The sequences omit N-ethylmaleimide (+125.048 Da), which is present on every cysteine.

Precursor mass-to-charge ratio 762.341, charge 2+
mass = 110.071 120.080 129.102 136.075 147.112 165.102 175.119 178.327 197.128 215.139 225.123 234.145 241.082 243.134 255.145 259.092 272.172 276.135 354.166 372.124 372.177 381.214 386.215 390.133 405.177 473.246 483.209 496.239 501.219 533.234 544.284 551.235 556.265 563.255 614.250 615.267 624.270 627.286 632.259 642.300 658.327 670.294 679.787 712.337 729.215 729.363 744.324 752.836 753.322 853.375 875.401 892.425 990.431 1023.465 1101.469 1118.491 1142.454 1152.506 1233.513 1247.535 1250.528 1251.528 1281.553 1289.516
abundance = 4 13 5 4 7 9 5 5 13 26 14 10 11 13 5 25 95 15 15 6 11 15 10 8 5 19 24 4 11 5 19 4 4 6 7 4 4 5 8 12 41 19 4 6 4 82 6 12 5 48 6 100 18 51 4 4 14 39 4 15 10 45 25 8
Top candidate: ELEEMYANASNPR, 99%
PTMs: none | Matched intensity: 65% | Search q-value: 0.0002
Fragment ions:
| m/z | ion |
|---|---|
| 175.119 | y1 |
| 272.172 | y2 |
| 386.215 | y3 |
| 473.246 | y4 |
| 544.284 | y5 |
| 658.327 | y6 |
| 729.363 | y7 |
| 892.425 | y8 |
| 1023.465 | y9 |
| 1152.506 | y10 |
| 1281.553 | y11 |
| 243.134 | b2 |
| 372.177 | b3 |
| 501.219 | b4 |
| 632.259 | b5 |
| 255.145 | y2-NH3 |
| 712.337 | y7-NH3 |
| 875.401 | y8-NH3 |
| 225.123 | b2-H2O |
| 354.166 | b3-H2O |
| 483.209 | b4-H2O |
| 614.250 | b5-H2O |
| 215.139 | a2 |
| 241.082 | int EE-H2O |
| 259.092 | int EE |
| 372.124 | int EEM-H2O |
| 390.133 | int EEM |
| 136.075 | immonium Y |

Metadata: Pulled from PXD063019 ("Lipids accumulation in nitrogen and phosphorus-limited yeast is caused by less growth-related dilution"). Organisms in this study: Yarrowia lipolytica and Rhodotorula toruloides. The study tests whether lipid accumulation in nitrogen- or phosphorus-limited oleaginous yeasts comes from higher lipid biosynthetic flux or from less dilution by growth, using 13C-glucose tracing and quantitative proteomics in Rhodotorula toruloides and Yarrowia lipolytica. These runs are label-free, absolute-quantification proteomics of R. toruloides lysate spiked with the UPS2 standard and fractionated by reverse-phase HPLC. Recorded for this sample: strain: IFO0880; material: cells; method: label-free data-dependent acquisition, Orbitrap Fusion Lumos. Proteins were digested with trypsin. Which fragmentation method? HCD.